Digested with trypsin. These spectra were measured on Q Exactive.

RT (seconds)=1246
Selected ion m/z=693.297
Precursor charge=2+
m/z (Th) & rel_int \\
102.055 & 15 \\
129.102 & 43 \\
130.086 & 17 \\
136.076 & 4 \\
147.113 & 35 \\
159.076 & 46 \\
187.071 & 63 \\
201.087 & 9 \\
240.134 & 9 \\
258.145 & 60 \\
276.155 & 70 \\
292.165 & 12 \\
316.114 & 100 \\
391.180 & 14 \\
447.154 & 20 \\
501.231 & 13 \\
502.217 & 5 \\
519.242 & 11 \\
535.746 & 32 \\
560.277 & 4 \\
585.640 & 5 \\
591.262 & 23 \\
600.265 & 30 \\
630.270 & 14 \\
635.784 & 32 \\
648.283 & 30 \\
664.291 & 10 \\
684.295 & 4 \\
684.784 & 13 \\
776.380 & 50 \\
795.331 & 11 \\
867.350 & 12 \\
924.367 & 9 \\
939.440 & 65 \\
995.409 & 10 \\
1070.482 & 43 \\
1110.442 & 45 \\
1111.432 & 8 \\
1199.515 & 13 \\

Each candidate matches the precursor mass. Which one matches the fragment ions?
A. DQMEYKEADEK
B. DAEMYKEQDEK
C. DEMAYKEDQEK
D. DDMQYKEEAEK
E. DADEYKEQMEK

DAEMYKEQDEK (B). Count the b and y ions that match: 9 for A, 18 for B, 10 for C, 4 for D and 8 for E.

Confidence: 0.99
Peak identities: 102.055 (imm. E); 129.102 (y1-H2O); 130.086 (y1-NH3); 136.076 (imm. Y); 147.113 (y1); 159.076 (a2); 187.071 (b2); 201.087 (internal AE); 258.145 (y2-H2O); 276.155 (y2); 292.165 (internal YK); 316.114 (b3); 391.180 (y3); 447.154 (b4); 501.231 (y4-H2O); 502.217 (y4-NH3); 519.242 (y4); 535.746 (y8 2+); 591.262 (y9-H2O 2+); 600.265 (y9 2+); 630.270 (y5-H2O); 635.784 (y10 2+); 648.283 (y5); 684.295 (prec-H2O 2+); 684.784 (prec-NH3 2+); 776.380 (y6); 867.350 (b7); 939.440 (y7); 995.409 (b8); 1070.482 (y8); 1110.442 (b9); 1199.515 (y9)